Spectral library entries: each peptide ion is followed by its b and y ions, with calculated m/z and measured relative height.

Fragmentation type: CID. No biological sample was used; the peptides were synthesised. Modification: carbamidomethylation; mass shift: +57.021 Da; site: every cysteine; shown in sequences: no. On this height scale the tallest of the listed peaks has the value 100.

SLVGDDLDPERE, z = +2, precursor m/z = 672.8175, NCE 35
- 201.123;5 [b2]
- 300.192;9 [b3]
- 304.162;5 [y2]
- 357.213;2 [b4]
- 433.204;2 [y3]
- 472.240;7 [b5]
- 523.225;2 [y9 2+]
- 530.257;96 [y4]
- 572.759;100 [y10 2+]
- 587.267;8 [b6]
- 599.291;53 [b11 2+]
- 629.302;6 [y11 2+]
- 645.284;37 [y5]
- 700.351;12 [b7]
- 758.368;18 [y6]
- 815.378;54 [b8]
- 873.395;19 [y7]
- 988.422;13 [y8]
- 1041.474;5 [b10]
- 1045.443;59 [y9]
- 1144.512;20 [y10]
- 1197.575;4 [b11]

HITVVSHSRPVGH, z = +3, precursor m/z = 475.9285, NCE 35
- 156.077;8 [y1]
- 213.098;5 [y2]
- 251.150;37 [b2]
- 326.680;2 [y6 2+]
- 352.198;2 [b3]
- 387.716;5 [b7 2+]
- 395.209;11 [y7 2+]
- 409.219;11 [y4]
- 431.233;4 [b8 2+]
- 438.725;14 [y8 2+]
- 451.266;3 [b4]
- 488.260;18 [y9 2+]
- 509.283;6 [b9 2+]
- 537.794;10 [y10 2+]
- 550.335;4 [b5]
- 557.809;3 [b10 2+]
- 565.320;7 [y5]
- 588.318;100 [y11 2+]
- 607.344;8 [b11 2+]
- 635.854;50 [b12 2+]
- 637.367;10 [b6]
- 644.860;37 [y12 2+]
- 652.353;18 [y6]
- 789.411;6 [y7]
- 876.443;6 [y8]
- 975.512;3 [y9]

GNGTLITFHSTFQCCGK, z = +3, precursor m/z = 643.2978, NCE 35
- 556.309;13 [b6]
- 686.792;67 [y11 2+]
- 743.334;100 [y12 2+]
- 799.876;100 [y13 2+]
- 850.400;27 [y14 2+]
- 878.911;47 [y15 2+]

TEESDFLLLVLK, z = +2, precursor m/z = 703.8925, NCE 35
- 231.098;24 [b2]
- 260.197;16 [y2]
- 359.265;22 [y3]
- 360.140;15 [b3]
- 447.172;4 [b4]
- 472.349;41 [y4]
- 562.199;11 [b5]
- 585.433;26 [y5]
- 588.847;3 [y10 2+]
- 653.369;2 [y11 2+]
- 698.517;7 [y6]
- 822.352;10 [b7]
- 845.586;25 [y7]
- 935.436;19 [b8]
- 960.613;21 [y8]
- 1047.645;46 [y9]
- 1048.520;42 [b9]
- 1147.588;16 [b10]
- 1176.688;100 [y10]
- 1260.672;6 [b11]

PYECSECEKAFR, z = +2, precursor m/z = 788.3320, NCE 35
- 261.123;23 [b2]
- 322.187;15 [y2]
- 390.166;33 [b3]
- 393.224;26 [y3]
- 405.700;8 [y6 2+]
- 513.737;5 [y8 2+]
- 521.319;44 [y4]
- 550.197;21 [b4]
- 592.223;8 [b9 2+]
- 593.753;23 [y9 2+]
- 637.229;13 [b5]
- 650.362;21 [y5]
- 658.274;69 [y10 2+]
- 701.276;15 [b11 2+]
- 739.806;100 [y11 2+]
- 766.271;79 [b6]
- 810.393;49 [y6]
- 926.302;10 [b7]
- 939.435;28 [y7]
- 1026.467;59 [y8]
- 1055.344;23 [b8]
- 1183.439;13 [b9]
- 1186.498;64 [y9]
- 1254.477;8 [b10]
- 1315.541;41 [y10]
- 1401.545;15 [b11]
- 1478.604;10 [y11]

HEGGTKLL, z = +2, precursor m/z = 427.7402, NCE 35
- 132.102;2 [y1]
- 245.186;28 [y2]
- 267.109;43 [b2]
- 305.651;9 [b6 2+]
- 324.130;2 [b3]
- 362.193;100 [b7 2+]
- 373.281;3 [y3]
- 381.152;3 [b4]
- 482.199;12 [b5]
- 531.350;3 [y5]
- 588.372;50 [y6]
- 610.294;60 [b6]
- 717.414;21 [y7]
- 723.378;3 [b7]

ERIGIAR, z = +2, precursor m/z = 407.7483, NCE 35
- 175.119;17 [y1]
- 208.634;2 [y4 2+]
- 246.156;8 [y2]
- 265.176;1 [y5 2+]
- 286.151;8 [b2]
- 343.227;100 [y6 2+]
- 359.240;4 [y3]
- 399.235;62 [b3]
- 416.262;17 [y4]
- 456.257;2 [b4]
- 529.346;26 [y5]
- 569.341;8 [b5]
- 640.378;19 [b6]

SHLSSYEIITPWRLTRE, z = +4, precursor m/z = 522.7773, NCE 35
- 319.847;4 [y7 3+]
- 338.182;7 [b3]
- 353.530;3 [y8 3+]
- 391.224;9 [y9 3+]
- 402.680;28 [b7 2+]
- 425.214;1 [b4]
- 428.919;40 [y10 3+]
- 430.741;1 [y6 2+]
- 459.222;53 [b8 2+]
- 471.933;7 [y11 3+]
- 479.267;46 [y7 2+]
- 512.246;3 [b5]
- 529.791;45 [y8 2+]
- 555.298;2 [y13 3+]
- 561.967;2 [b14 3+]
- 566.288;15 [b10 2+]
- 586.333;100 [y9 2+]
- 614.814;2 [b11 2+]
- 622.004;2 [y15 3+]
- 642.875;48 [y10 2+]
- 647.683;3 [b16 3+]
- 675.310;12 [b6]
- 707.854;22 [b12 2+]
- 804.352;37 [b7]
- 917.436;17 [b8]